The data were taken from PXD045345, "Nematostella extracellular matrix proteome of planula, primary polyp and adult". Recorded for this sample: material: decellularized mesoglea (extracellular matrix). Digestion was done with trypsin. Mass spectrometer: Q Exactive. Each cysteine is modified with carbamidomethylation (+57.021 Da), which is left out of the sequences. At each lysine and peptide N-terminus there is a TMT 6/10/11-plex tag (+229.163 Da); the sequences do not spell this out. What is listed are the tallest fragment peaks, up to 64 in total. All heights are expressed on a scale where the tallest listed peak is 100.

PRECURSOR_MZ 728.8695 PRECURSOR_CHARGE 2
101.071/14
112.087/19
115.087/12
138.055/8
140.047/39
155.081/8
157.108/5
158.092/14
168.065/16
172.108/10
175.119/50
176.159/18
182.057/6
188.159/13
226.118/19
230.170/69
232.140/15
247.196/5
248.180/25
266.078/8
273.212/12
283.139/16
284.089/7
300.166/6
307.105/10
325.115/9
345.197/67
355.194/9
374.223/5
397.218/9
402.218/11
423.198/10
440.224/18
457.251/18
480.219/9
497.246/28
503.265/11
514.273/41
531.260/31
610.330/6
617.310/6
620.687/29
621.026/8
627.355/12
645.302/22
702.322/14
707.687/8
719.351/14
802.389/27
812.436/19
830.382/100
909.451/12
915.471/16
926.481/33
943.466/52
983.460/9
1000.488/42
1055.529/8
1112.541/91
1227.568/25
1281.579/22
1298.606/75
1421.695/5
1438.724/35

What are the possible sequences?
1. DGENGQIGPQGR (confidence 99%)

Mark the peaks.
y1	175.119
y2	232.140
y4	457.251
y5	514.273
y6	627.355
y8	812.436
y9	926.481
y10	1055.529
y11	1112.541
b1	345.197
b2	402.218
b3	531.260
b4	645.302
b5	702.322
b6	830.382
b7	943.466
b8	1000.488
y1-H2O	157.108
y1-NH3	158.092
y4-NH3	440.224
y5-NH3	497.246
y6-NH3	610.330
y9-NH3	909.451
b8-NH3	983.460
a2	374.223
a3	503.265
a4	617.310
a6	802.389
a7	915.471
int. GP	155.081
int. PQ	226.118
int. GPQ	283.139
immonium Q	101.071
immonium R-NH3	112.087
whole tag	230.170

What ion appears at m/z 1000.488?
Peak m/z 1000.488 -> b8: the first 8 residues (DGENGQIG), charge 1+.

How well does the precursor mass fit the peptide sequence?
m/z calculated: 728.8707. Resulting error: -1.7 ppm.

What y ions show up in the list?
y1, y2, y4, y5, y6, y8, y9, y10 and y11.